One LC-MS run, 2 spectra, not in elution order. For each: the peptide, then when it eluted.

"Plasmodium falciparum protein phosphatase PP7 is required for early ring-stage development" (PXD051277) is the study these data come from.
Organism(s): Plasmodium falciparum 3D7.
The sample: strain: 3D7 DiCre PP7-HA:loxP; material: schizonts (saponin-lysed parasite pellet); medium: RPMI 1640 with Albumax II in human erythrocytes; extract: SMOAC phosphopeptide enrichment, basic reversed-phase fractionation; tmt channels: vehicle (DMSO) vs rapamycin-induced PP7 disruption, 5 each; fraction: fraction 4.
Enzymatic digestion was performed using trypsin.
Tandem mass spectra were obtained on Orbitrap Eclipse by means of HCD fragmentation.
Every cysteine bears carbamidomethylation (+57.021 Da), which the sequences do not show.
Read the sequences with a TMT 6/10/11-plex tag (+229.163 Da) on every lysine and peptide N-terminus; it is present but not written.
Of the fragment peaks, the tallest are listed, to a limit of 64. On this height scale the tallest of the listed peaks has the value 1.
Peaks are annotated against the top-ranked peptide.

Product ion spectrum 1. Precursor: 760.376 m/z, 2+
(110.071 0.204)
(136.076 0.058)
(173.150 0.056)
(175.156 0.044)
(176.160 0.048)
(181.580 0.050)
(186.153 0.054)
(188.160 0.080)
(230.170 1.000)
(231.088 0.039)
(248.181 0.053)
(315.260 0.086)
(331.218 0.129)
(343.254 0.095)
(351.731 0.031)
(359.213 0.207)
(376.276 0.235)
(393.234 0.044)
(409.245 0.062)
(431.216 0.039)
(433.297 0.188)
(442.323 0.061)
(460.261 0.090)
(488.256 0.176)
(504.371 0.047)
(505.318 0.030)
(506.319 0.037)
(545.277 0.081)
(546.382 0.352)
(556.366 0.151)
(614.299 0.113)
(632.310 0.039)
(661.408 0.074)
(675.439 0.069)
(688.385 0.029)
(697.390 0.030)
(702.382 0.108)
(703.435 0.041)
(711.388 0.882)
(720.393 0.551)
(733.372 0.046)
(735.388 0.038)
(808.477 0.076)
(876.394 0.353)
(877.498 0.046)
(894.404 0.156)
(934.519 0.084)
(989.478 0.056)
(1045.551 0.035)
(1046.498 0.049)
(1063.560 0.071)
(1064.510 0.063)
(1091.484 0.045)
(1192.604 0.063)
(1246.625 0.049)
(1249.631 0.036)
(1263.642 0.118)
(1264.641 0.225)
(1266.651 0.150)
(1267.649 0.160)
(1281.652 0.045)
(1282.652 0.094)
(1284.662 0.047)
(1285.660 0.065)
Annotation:
* 376.276 = y1+
* 433.297 = y2+
* 546.382 = y3+
* 661.408 = y4+
* 808.477 = y5+
* 359.213 = b1+
* 488.256 = b2+
* 545.277 = b3+
* 877.498 = y6-H3PO4+
* 934.519 = y7-H3PO4+
* 1063.560 = y8-H3PO4+
* 614.299 = b4-H3PO4+
* 876.394 = b6-H3PO4+
* 989.478 = b7-H3PO4+
* 1046.498 = b8-H3PO4+
* 331.218 = a1+
* 460.261 = a2+
* 711.388 = precursor-H3PO4++
* 230.170 = cleaved tag
Assignment: EEGS[Phospho]FDLGK
Probability: 0.99
Eluted at 81.0 min

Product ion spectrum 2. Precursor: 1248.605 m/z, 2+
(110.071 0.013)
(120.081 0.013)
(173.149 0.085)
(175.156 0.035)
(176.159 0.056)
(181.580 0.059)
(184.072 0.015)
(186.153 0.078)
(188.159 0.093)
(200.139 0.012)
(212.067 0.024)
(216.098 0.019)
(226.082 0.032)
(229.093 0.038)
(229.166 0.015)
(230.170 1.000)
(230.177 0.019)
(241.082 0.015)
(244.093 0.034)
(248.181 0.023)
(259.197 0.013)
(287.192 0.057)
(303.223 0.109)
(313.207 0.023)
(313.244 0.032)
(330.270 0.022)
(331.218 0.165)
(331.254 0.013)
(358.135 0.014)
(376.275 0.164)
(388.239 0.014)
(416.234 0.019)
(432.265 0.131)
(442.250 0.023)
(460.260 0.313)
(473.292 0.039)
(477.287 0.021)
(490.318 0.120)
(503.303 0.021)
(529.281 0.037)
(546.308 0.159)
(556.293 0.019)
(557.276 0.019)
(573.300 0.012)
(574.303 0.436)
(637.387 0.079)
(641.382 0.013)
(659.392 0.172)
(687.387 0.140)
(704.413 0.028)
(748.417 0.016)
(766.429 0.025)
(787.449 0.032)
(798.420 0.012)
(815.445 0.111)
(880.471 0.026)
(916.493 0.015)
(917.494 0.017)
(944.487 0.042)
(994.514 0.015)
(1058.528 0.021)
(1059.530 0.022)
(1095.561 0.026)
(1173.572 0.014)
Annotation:
* 376.275 = y1+
* 490.318 = y2+
* 637.387 = y3+
* 766.429 = y4+
* 880.471 = y5+
* 994.514 = y6+
* 1095.561 = y7+
* 331.218 = b1+
* 460.260 = b2+
* 574.303 = b3+
* 687.387 = b4+
* 815.445 = b5+
* 944.487 = b6+
* 1058.528 = b7+
* 473.292 = y2-NH3+
* 748.417 = y4-H2O+
* 442.250 = b2-H2O+
* 556.293 = b3-H2O+
* 557.276 = b3-NH3+
* 798.420 = b5-NH3+
* 303.223 = a1+
* 432.265 = a2+
* 546.308 = a3+
* 659.392 = a4+
* 787.449 = a5+
* 916.493 = a6+
* 216.098 = int TN
* 226.082 = int EN-H2O
* 229.093 = int NN
* 244.093 = int EN
* 358.135 = int ENN
* 120.081 = immonium F
* 230.170 = cleaved tag
* 917.494 = a6+ isotope
* 1059.530 = b7+ isotope
Assignment: TENIQENNNDTNNEFNK
Probability: 0.99
Eluted at 51.1 min